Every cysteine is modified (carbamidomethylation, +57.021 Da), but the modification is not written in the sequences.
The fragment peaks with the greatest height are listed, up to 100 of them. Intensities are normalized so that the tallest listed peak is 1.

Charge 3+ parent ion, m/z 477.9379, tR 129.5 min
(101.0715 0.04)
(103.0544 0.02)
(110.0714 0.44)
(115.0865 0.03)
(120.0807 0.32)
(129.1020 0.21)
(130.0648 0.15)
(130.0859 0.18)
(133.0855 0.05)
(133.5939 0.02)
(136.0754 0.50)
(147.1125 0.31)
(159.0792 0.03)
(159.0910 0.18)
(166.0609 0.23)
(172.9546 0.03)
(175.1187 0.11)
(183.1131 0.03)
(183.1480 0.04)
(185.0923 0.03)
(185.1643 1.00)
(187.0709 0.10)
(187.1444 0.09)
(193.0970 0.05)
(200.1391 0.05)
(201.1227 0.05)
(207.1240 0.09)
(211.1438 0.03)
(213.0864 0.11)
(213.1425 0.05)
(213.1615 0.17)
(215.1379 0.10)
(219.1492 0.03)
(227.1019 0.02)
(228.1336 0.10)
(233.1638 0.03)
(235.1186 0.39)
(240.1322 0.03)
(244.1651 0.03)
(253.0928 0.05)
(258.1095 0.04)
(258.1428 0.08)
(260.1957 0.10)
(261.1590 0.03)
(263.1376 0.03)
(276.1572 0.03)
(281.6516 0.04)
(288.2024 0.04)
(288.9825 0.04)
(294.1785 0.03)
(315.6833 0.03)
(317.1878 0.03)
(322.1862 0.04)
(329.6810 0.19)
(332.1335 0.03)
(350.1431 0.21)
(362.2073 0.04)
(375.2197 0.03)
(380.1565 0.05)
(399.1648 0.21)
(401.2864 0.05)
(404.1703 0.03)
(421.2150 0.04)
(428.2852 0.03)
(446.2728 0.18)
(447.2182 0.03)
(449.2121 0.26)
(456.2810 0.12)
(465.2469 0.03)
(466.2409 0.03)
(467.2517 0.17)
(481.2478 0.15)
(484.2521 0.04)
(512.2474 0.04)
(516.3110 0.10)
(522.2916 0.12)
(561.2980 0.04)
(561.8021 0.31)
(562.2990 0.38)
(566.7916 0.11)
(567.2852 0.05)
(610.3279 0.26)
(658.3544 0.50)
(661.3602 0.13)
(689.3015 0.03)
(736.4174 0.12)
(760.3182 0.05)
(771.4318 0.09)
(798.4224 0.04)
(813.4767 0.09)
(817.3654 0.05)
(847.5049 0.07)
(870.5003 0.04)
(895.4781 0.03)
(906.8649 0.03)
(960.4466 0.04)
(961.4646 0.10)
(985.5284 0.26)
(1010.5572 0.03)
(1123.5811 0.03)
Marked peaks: imm H (110.0714), y_1-H2O (129.1020), y_1-NH3 (130.0859), y_1 (147.1125), imm W (159.0910), internal-IP-CO (183.1480), internal-PD-CO (185.0923), a_2 (185.1643), internal-PH-CO (207.1240), internal-IP (211.1438), internal-PD (213.0864), b_2 (213.1615), b_4-H2O++ (215.1379), internal-PH (235.1186), internal-HD (253.0928), y_2 (260.1957), b_5++ (281.6516), b_6-H2O++ (322.1862), y_5++ (329.6810), internal-PHD (350.1431), internal-PDW (399.1648), y_3 (446.2728), internal-PHDV (449.2121), internal-HDVL (465.2469), internal-LPDW (512.2474), y_4 (561.2980), y_9++ (561.8021), b_5 (562.2990), y_10++ (610.3279), y_5 (658.3544), b_6 (661.3602), y_6 (771.4318), y_7 (870.5003), y_8 (985.5284)
Best match: VIPHDVLPDWLK
Conf.: high, 99%
Molecular formula: C69H106N16O17
Calculated monoisotopic mass: 1430.7922 Da
Error: -0.2 ppm
Matched intensity: 60%
Cleavages seen: 10 of 11
Neutral mass: 1430.792 Da
Order not fixed by the main ion series: V1-I2

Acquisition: The sample is from Homo sapiens. Conditions of this sample: strain: K562; treatment: none (nuclear proteome); extract: nuclear extract, FASP digest; method: label-free, SAX fractionation; fraction: SAX pH 4. The digest was prepared with trypsin. Which fragmentation method? HCD.